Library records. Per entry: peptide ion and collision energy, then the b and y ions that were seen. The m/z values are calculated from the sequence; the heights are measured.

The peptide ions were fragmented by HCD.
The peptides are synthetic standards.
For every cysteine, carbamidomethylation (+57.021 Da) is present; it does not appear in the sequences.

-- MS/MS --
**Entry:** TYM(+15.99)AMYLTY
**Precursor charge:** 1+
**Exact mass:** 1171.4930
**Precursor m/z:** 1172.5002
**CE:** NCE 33
peak_mz,INTENSITY,ion
483.191,999,b4
412.154,610,b3
614.231,263,b5
265.118,140,b2
777.295,129,b6
283.129,129,y2

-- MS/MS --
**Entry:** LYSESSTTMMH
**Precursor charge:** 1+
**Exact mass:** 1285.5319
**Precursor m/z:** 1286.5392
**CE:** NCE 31
peak_mz,INTENSITY,ion
156.077,999,y1
287.117,701,y2
519.205,424,y4
418.158,388,y3
620.253,301,y5
794.317,284,y7
707.285,193,y6
1010.392,148,y9
1173.455,132,y10

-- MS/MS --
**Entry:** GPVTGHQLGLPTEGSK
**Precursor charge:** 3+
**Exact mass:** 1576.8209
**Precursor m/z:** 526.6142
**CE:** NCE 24
peak_mz,INTENSITY,ion
662.846,999,y13 2+
618.309,892,y6
712.381,744,y14 2+
309.658,556,y6 2+
155.081,394,b2
612.323,277,y12 2+
480.767,220,b10 2+
788.415,211,y8
847.442,155,b9
254.150,152,b3
960.526,136,b10
147.113,113,y1
583.812,104,y11 2+
424.225,91,b9 2+
339.172,68,b7 2+
395.714,67,b8 2+
291.166,64,y3
731.393,55,y7
901.499,54,y9
355.198,53,b4
677.337,42,b7
366.200,41,y7 2+
549.278,34,b6
1029.557,32,y10
515.282,31,y10 2+
420.209,21,y4